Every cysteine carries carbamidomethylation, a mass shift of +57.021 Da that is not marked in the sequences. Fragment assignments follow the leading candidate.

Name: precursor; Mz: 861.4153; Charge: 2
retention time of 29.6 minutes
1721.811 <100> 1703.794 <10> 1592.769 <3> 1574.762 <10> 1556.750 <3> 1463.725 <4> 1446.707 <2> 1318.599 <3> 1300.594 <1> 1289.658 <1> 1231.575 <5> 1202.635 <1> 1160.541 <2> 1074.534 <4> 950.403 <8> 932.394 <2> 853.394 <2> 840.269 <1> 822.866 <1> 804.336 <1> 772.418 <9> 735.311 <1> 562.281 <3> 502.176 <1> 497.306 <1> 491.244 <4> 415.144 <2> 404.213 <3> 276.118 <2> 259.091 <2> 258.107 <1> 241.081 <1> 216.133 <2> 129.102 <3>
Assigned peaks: 276.12 y2 +QE | 404.21 y3 +K | 491.24 y4 +S | 562.28 y5 +A | 772.42 y7 +PL | 1074.53 y10 +SSQ | 1202.64 y11 +K | 1289.66 y12 +S | 1463.73 y14 +SS | 1592.77 y15 +E | 259.09 b2 +[+42.0106]-SE | 735.31 b7 | 950.40 b9 +SQ | 1160.54 b11 +PL | 1231.58 b12 +A | 1318.60 b13 +S | 1446.71 b14 +K | 1574.76 b15 +Q | 258.11 y2-18 | 241.08 b2-18 | 415.14 b4-18 | 502.18 b5-18 | 804.34 b8-18 | 932.39 b9-18 | 1300.59 b13-18 | 1556.75 b15-18 | 1721.81 precursor | 216.13 int. SK | 497.31 int. PLASK
Candidate sequences:
* [+42.0106]-SESSSKSSQPLASKQE (secure, 99%)
Elemental formula: C69H116N20O31
Monoisotopic mass: 1720.8115 Da
Precursor error: +2.6 ppm
Bonds covered: 12 of 15
Protein match: High mobility group protein HMG-I/HMG-Y (HMGA1, P17096)
Location: 2-17
Neutral mass: 1720.816 Da
Order not fixed by the main ion series: S8-Q9, P10-L11

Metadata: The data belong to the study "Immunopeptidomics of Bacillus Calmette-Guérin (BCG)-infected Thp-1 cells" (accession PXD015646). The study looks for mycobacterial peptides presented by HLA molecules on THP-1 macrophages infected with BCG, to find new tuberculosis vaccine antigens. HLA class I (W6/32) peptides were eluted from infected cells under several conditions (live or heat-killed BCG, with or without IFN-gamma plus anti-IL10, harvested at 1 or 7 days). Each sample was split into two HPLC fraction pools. Sample conditions: organism: Homo sapiens infected with Mycobacterium bovis BCG; strain: THP-1; material: macrophage-like cells (PMA-differentiated); treatment: infection with BCG-GFP; extract: HLA class I-bound peptides (W6/32 immunoprecipitation); fraction: pooled odd HPLC fractions. The peptides under study were measured in the absence of a protease digestion step. The measurements were made on Orbitrap Fusion Lumos.